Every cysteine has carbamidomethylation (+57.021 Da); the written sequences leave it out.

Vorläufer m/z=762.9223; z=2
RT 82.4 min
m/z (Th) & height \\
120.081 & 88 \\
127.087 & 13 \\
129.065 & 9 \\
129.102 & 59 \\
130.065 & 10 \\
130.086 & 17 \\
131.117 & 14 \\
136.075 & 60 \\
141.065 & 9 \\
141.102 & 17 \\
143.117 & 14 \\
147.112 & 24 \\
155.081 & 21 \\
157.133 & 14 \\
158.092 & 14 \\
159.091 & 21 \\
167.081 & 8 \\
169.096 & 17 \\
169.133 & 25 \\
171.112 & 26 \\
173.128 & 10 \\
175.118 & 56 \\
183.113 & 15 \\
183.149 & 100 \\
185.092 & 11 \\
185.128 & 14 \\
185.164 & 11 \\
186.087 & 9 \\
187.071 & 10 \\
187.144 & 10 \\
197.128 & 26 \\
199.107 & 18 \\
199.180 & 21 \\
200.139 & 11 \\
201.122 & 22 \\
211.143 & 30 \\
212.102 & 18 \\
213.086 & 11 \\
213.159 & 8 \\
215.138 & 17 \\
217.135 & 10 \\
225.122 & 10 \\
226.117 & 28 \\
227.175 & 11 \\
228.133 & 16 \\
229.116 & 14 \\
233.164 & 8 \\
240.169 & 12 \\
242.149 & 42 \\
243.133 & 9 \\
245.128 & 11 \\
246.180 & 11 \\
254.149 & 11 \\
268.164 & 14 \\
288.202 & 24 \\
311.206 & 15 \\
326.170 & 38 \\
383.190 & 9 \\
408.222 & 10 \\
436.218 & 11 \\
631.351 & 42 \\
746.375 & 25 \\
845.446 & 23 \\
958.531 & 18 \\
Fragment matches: y(1) +R at 175.12, y(6) at 631.35, y(7) +N[Deamidated] at 746.38, y(8) +V at 845.45, y(9) +L at 958.53, b(2) +AG at 129.07, b(3) +P at 226.12, y(1)-17 at 158.09, b(5)-18 at 436.22
Best match: AGPIDILVN[Deamidated]NAGITR (secure)
Modifications: deamidation on N9 | Chemical formula: C66H113N19O22 | Monoisotopic mass: 1523.8308 Da | Mass error: -0.5 ppm | Bonds covered: 7 of 14 | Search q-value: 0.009 | Residues whose order the peaks leave open: A1-G2, I4-I6, N10-T14

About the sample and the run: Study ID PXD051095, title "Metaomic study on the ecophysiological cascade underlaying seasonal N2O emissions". Recorded for this sample: organism: wastewater treatment plant microbial community; extract: total protein, tryptic peptides. The proteins underwent trypsin digestion. Fragmentation: HCD; instrument: Q Exactive Plus.